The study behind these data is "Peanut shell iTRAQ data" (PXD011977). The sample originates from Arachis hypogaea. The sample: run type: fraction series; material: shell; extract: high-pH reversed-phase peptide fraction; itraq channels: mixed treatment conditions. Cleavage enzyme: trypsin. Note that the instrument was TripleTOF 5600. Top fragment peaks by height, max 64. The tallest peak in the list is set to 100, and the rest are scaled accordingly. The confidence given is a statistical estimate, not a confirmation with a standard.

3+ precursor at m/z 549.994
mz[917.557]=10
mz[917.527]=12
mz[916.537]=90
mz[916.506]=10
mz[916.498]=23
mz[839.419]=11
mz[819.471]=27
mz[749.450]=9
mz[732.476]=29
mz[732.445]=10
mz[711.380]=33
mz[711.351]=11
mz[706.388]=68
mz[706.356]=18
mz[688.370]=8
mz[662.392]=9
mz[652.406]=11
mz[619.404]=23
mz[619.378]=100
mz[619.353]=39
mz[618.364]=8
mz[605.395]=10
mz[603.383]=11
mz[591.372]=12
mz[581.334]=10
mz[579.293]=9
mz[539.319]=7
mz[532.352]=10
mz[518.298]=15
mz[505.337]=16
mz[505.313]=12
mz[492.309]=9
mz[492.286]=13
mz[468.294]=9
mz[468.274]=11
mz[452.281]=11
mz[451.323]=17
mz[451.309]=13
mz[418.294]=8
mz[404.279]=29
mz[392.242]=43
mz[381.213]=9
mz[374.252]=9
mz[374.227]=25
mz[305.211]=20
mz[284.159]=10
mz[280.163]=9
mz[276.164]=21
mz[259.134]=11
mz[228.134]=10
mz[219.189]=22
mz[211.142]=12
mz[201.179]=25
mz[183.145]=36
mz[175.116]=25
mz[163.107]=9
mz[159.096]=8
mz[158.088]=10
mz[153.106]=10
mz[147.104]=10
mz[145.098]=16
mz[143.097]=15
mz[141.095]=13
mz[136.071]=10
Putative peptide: (+304.21)-SLNIPLSTLETR
Confidence in the match: 99%
Modifications: an iTRAQ 8-plex tag on the N-terminus; Monoisotopic mass: 1646.9510 Da; Bonds covered: 9 of 11; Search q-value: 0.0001
Identified fragments: y1 (175.12), y2 (276.16), tag ion (305.21), b1 (392.24), b2 (505.34), y4 (518.30), a3 (591.37), y5 (619.35), b3 (619.38), y6-H2O (688.37), b4 (732.45), y7 (819.47), y8 (916.51)